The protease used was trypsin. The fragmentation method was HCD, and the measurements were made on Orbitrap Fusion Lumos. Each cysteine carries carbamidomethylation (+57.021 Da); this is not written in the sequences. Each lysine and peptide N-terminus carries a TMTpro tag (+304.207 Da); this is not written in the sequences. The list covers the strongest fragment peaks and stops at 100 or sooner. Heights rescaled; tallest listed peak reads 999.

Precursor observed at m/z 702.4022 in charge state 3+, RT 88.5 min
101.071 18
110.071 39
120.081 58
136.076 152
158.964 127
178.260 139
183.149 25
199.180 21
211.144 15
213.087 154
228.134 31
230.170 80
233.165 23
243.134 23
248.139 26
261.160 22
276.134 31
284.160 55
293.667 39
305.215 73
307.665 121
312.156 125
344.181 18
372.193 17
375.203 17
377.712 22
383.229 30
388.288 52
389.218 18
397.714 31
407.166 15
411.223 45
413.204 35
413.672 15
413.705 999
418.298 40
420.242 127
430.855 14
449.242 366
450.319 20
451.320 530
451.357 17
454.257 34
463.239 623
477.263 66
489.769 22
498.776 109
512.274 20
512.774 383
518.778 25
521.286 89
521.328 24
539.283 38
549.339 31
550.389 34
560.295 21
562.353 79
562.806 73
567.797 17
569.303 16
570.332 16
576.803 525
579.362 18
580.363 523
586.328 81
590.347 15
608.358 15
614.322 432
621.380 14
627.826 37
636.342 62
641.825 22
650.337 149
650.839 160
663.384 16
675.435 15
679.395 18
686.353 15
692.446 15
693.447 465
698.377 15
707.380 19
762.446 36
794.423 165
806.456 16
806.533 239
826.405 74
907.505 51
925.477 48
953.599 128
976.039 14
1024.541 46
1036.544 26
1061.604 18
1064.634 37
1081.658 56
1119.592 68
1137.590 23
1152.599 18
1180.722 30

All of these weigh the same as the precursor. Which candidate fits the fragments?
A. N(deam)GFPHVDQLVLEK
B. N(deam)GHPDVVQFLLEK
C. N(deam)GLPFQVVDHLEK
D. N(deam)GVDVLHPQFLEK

B. Ion types: b and y; matched: 5 for A, 20 for B, 7 for C and 5 for D.

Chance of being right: 0.99
Fragment annotation: 101.071 = imm(Q) | 110.071 = imm(H) | 120.081 = imm(F) | 213.087 = int(PD) | 228.134 = int(VQ) | 233.165 = int(FL-CO) | 243.134 = int(LE) | 248.139 = int(QF-CO) | 261.160 = int(FL) | 276.134 = int(QF) | 305.215 = intact tag | 307.665 = b(3)++ | 312.156 = int(PDV) | 375.203 = int(VQF) | 389.218 = int(QFL) | 407.166 = int(GHPD) | 411.223 = int(PDVV) | 413.705 = b(5)++ | 420.242 = b(1) | 451.320 = y(1) | 463.239 = b(6)++ | 477.263 = b(2) | 512.774 = b(7)++ | 539.283 = int(PDVVQ) | 562.353 = y(2)-H2O | 567.797 = b(8)-H2O++ | 576.803 = b(8)++ | 580.363 = y(2) | 586.328 = a(3) | 614.322 = b(3) | 641.825 = b(9)-NH3++ | 650.337 = b(9)++ | 650.839 = b(9)++ M+1 | 675.435 = y(3)-H2O | 686.353 = int(PDVVQF) | 693.447 = y(3) | 806.456 = y(11)-NH3++ | 806.533 = y(4) | 826.405 = b(5) | 925.477 = b(6) | 953.599 = y(5) | 1024.541 = b(7) | 1064.634 = y(6)-NH3 | 1081.658 = y(6) | 1152.599 = b(8) | 1180.722 = y(7)